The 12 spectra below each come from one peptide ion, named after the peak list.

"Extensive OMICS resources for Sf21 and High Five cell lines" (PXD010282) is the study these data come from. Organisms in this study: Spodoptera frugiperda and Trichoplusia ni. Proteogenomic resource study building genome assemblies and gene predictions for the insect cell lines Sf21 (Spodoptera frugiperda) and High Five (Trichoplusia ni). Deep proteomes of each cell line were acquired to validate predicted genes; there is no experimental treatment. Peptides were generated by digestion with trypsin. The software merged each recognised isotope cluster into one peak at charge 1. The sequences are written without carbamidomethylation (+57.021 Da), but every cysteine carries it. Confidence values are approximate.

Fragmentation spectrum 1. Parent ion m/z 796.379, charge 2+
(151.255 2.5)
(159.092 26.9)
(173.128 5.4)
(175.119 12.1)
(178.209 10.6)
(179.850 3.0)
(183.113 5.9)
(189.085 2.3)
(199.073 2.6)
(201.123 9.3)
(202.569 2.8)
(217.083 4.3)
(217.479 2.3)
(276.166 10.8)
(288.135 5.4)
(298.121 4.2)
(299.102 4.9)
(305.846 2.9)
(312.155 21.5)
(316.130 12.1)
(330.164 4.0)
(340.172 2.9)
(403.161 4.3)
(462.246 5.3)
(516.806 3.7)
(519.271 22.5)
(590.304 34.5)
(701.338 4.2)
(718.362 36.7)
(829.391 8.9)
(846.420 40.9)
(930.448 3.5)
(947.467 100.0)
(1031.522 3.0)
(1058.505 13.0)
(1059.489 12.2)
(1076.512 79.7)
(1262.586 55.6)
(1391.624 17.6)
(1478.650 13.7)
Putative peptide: ISEWETQQAGWTR
Confidence: 99%
Bonds covered: 12 of 12; Source protein: Nicotinamide-nucleotide adenylyltransferase (LOC113495149, A0A7E5VMK7); Organism: Trichoplusia ni
What each peak is:
159.09: immonium W
173.13: a2
175.12: y1
183.11: b2-18
199.07: int(SE-18)
201.12: b2
217.08: int(SE)
276.17: y2
288.14: int(WT)
298.12: int(EW-18)
312.16: b3-18
316.13: int(EW)
330.16: b3
403.16: int(SEW)
462.25: y3
519.27: y4
590.30: y5
701.34: y6-17
718.36: y6
829.39: y7-17
846.42: y7
930.45: y8-17
947.47: y8
1058.51: y9-18
1059.49: y9-17
1076.51: y9
1262.59: y10
1391.62: y11
1478.65: y12

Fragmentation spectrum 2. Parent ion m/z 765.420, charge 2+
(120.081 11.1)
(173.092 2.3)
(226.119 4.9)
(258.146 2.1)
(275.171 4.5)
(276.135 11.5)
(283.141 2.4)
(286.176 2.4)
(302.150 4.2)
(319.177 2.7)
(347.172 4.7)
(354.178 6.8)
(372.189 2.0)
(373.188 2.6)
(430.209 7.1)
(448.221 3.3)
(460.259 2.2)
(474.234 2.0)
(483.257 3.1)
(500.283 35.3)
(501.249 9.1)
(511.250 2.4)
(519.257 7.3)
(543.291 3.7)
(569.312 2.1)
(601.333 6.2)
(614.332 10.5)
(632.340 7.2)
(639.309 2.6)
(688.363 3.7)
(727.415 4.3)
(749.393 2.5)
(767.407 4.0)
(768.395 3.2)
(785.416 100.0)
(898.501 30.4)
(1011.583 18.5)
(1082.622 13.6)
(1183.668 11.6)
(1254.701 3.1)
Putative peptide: GAFATALLPSTPQQK
Confidence: 99%
Bonds covered: 10 of 14; Source protein: CCR4-NOT transcription complex subunit 1 (LOC113504324, A0A7E5WQE1); Organism: Trichoplusia ni
What each peak is:
120.08: immonium F
173.09: int(AT)
226.12: int(PQ)
258.15: y2-17
275.17: y2
276.14: b3
286.18: int(TAL)
319.18: a4
347.17: b4
354.18: int(PQQ)
430.21: b5-18
448.22: b5
483.26: y4-17
500.28: y4
501.25: b6-18
511.25: int(PSTPQ)
519.26: b6
601.33: y5
614.33: b7-18
632.34: b7
639.31: int(PSTPQQ)
688.36: y6
727.42: b8-18
767.41: y7-18
768.40: y7-17
785.42: y7
898.50: y8
1011.58: y9
1082.62: y10
1183.67: y11
1254.70: y12

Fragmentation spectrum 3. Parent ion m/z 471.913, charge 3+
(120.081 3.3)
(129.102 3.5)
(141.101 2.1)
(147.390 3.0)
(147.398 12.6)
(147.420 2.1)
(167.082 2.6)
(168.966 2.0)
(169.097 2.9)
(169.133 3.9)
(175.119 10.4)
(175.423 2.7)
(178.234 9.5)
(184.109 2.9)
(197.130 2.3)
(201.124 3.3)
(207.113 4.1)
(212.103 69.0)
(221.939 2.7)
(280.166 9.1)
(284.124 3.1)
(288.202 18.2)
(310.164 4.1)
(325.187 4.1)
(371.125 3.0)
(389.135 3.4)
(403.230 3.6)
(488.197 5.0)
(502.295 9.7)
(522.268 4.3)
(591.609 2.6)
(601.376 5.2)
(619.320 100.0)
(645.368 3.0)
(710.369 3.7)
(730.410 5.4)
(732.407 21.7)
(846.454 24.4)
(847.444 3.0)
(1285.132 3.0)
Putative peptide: VDDSAPVEVVDLR
Confidence: 90%
Bonds covered: 6 of 12; Source protein: STAM-binding protein-like A (LOC113500727, A0A7E5W9U2); Organism: Trichoplusia ni
What each peak is:
175.12: y1
288.20: y2
403.23: y3
488.20: b5
502.30: y4
730.41: y6

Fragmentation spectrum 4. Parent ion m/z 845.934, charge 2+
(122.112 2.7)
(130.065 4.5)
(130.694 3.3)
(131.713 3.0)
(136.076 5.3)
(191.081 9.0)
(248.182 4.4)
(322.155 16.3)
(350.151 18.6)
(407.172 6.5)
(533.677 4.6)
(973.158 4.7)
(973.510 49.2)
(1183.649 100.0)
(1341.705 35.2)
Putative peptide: YWGTPIPLWISSDR
Confidence: 90%
Bonds covered: 4 of 13
What each peak is:
136.08: immonium Y
322.16: a2
350.15: b2
407.17: b3
973.51: y8
1183.65: y10
1341.71: y12

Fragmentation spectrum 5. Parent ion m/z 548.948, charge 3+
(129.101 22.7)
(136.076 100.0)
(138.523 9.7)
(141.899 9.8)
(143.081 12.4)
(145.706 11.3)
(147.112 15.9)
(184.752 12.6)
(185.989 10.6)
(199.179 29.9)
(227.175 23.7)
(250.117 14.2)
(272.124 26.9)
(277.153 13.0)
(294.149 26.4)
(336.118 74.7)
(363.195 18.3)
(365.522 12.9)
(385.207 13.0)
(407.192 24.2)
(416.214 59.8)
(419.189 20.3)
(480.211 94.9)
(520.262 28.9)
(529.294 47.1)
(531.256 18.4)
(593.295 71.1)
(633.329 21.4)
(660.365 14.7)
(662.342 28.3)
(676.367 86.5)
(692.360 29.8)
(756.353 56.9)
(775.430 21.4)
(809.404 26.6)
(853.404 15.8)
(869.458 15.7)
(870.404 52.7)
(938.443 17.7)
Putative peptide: AKYEALVNYIDAM[Oxidation]K
Confidence: 99%
Bonds covered: 7 of 13; Source protein: Pyrimidodiazepine synthase-like (LOC113501099, A0A7E5WB72); Organism: Trichoplusia ni
What each peak is:
129.10: y1-18
136.08: immonium Y
147.11: y1
277.15: int(YI)
294.15: y2
416.21: y4-64
480.21: y4
529.29: y5-64
593.30: y5
676.37: b6
692.36: y6-64
756.35: y6
775.43: b7
870.40: y7

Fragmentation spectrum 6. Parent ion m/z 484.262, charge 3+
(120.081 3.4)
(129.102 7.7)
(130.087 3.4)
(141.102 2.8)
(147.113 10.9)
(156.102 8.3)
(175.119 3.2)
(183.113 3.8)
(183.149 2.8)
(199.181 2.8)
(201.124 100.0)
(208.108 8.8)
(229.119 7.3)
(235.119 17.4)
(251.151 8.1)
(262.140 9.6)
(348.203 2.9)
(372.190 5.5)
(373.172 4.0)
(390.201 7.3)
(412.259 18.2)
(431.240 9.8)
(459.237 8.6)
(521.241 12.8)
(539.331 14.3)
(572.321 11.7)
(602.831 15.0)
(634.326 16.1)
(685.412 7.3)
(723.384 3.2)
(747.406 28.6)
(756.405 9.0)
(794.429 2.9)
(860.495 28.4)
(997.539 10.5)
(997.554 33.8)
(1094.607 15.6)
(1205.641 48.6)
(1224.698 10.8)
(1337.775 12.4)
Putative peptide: DIQPHLLLMQDK
Confidence: 99%
Bonds covered: 10 of 11; Source protein: Diphthine--ammonia ligase (LOC113496068, A0A7E5VRQ0); Organism: Trichoplusia ni
What each peak is:
129.10: y1-18
130.09: y1-17
147.11: y1
201.12: a2
229.12: b2
235.12: int(PH)
251.15: int(HL)
262.14: y2
348.20: int(PHL)
372.19: y3-18
373.17: y3-17
390.20: y3
521.24: y4
602.83: y10-18^2
634.33: y5
747.41: y6
860.50: y7
997.55: y8
1094.61: y9
1205.64: y10-17

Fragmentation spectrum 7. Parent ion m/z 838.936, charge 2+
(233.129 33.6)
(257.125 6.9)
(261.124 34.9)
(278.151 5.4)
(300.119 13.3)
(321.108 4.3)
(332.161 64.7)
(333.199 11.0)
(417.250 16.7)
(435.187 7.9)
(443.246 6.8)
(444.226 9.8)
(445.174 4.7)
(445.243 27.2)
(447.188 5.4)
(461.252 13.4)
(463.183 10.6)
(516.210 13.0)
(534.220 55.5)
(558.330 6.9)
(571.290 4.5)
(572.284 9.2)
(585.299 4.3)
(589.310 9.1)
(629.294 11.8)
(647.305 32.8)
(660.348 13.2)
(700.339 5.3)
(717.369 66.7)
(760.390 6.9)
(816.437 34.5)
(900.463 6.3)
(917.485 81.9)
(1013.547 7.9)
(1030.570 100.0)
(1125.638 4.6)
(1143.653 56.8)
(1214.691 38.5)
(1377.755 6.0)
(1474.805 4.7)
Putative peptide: SDPYAIITVGAQQWK
Confidence: 99%
Bonds covered: 11 of 14
What each peak is:
233.13: int(PY-28)
257.13: int(QQ)
261.12: int(PY)
300.12: b3
332.16: int(PYA)
435.19: a4
444.23: y3-17
445.17: b4-18
445.24: int(PYAI)
447.19: int(DPYA)
461.25: y3
463.18: b4
516.21: b5-18
534.22: b5
558.33: int(PYAII)
572.28: y4-17
589.31: y4
629.29: b6-18
647.31: b6
660.35: y5
700.34: y6-17
717.37: y6
760.39: b7
816.44: y7
900.46: y8-17
917.49: y8
1013.55: y9-17
1030.57: y9
1125.64: y10-18
1143.65: y10
1214.69: y11
1377.76: y12
1474.81: y13

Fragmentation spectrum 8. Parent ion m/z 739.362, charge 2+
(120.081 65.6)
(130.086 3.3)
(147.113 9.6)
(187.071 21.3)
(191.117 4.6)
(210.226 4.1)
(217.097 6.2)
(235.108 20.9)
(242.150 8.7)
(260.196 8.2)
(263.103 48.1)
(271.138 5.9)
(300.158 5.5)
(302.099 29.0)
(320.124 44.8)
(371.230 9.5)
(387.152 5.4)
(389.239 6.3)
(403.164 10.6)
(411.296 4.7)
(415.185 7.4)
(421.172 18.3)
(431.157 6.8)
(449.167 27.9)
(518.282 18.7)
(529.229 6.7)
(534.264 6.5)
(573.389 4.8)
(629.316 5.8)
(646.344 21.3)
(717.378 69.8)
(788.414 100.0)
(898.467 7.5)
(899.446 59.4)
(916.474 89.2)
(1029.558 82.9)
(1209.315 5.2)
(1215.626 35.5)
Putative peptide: FDGELQAAQEELK
Confidence: 99%
Bonds covered: 11 of 12
What each peak is:
120.08: immonium F
130.09: y1-17
147.11: y1
187.07: int(GE)
235.11: a2
242.15: int(LQ)
260.20: y2
263.10: b2
271.14: int(QAA)
300.16: int(GEL)
302.10: int(DGE)
320.12: b3
371.23: y3-18
387.15: int(QEE)
389.24: y3
415.19: int(DGEL)
421.17: a4
431.16: b4-18
449.17: b4
518.28: y4
629.32: y5-17
646.34: y5
717.38: y6
788.41: y7
898.47: y8-18
899.45: y8-17
916.47: y8
1029.56: y9
1215.63: y11

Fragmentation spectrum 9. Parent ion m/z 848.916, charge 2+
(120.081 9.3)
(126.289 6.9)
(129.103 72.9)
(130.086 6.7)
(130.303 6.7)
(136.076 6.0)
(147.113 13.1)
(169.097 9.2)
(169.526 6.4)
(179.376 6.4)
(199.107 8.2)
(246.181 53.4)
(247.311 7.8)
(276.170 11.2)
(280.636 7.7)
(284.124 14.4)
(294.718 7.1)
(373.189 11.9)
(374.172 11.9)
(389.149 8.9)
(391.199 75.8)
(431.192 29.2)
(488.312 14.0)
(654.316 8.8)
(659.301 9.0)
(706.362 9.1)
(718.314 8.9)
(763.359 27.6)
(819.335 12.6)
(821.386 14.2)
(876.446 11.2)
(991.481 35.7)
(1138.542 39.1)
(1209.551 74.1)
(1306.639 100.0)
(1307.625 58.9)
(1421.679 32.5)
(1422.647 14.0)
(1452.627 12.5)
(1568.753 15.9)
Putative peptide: KFDPAFDICDLEVK
Confidence: 99%
Bonds covered: 10 of 13
What each peak is:
120.08: immonium F
129.10: y1-18
130.09: y1-17
147.11: y1
169.10: int(PA)
246.18: y2
276.17: b2
284.12: int(DPA)
373.19: b3-18
374.17: b3-17
389.15: int(DIC)
391.20: b3
431.19: int(FDPA)
488.31: y4
706.36: b6
763.36: y6
821.39: b7
876.45: y7
991.48: y8
1138.54: y9
1306.64: y11
1421.68: y12
1568.75: y13

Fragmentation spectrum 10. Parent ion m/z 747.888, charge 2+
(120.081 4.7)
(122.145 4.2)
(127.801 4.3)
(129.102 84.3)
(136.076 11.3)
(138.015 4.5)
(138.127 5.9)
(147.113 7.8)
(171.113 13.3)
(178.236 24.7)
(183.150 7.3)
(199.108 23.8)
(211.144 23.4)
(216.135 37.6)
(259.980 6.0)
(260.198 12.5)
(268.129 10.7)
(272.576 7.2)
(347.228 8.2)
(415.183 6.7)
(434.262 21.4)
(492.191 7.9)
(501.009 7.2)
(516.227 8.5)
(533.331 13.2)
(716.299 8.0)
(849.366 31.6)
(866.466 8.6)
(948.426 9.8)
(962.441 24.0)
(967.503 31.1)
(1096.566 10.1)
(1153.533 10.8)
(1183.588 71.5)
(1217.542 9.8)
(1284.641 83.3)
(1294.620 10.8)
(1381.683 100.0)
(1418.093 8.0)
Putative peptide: IPTSETFADVSSKL
Confidence: 99%
Bonds covered: 10 of 13; Source protein: Isochorismatase domain-containing protein 1-like isoform X2 (LOC113504084, A0A7E5WMS2); Organism: Trichoplusia ni
What each peak is:
120.08: immonium F
171.11: int(PT-28)
183.15: a2
199.11: int(PT)
211.14: b2
216.14: int(SK)
260.20: y2
347.23: y3
415.18: int(PTSE)
434.26: y4
533.33: y5
866.47: y8
962.44: b9
967.50: y9
1096.57: y10
1183.59: y11
1284.64: y12
1381.68: y13

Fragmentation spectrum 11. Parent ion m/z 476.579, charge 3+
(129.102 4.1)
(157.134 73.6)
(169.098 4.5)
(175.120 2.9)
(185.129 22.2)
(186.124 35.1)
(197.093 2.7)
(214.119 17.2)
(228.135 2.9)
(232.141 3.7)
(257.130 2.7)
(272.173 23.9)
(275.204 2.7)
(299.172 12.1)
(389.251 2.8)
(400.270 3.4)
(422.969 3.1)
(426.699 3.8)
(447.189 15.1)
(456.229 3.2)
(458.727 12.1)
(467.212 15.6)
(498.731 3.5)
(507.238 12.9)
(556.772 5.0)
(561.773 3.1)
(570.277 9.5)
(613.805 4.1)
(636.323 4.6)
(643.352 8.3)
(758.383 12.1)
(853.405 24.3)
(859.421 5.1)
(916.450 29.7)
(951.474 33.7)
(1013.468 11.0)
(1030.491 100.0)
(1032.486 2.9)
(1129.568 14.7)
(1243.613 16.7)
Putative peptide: AINVNGTDNEKPR
Confidence: 99%
Bonds covered: 10 of 12; Source protein: Probable multidrug resistance-associated protein lethal(2)03659 (LOC113493522, A0A7E5VGA4); Organism: Trichoplusia ni
What each peak is:
157.13: a2
175.12: y1
185.13: b2
186.12: int(NV-28)
214.12: int(NV)
228.14: int(IN)
272.17: y2
299.17: b3
400.27: y3
458.73: y8^2
507.24: y9-17^2
556.77: y10-17^2
570.28: b11-17^2
643.35: y5
758.38: y6
859.42: y7
916.45: y8
1013.47: y9-17
1030.49: y9
1129.57: y10
1243.61: y11

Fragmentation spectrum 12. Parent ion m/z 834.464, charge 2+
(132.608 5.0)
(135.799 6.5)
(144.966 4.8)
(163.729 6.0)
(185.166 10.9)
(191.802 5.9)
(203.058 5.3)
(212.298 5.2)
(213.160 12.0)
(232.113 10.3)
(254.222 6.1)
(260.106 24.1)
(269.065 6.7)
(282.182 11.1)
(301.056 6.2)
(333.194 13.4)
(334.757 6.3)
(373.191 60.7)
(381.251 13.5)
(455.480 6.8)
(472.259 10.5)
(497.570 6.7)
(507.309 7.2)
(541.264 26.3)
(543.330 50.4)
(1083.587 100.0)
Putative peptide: IVCVIPSQEVPIWK
Confidence: 90%
Bonds covered: 6 of 13; Source protein: Uncharacterized protein LOC113491950 (LOC113491950, A0A7E5V9M9); Organism: Trichoplusia ni
What each peak is:
185.17: a2
213.16: b2
232.11: int(VC-28)
260.11: int(VC)
333.19: y2
373.19: b3
472.26: b4
541.26: int(PSQEV)
543.33: y4
1083.59: y9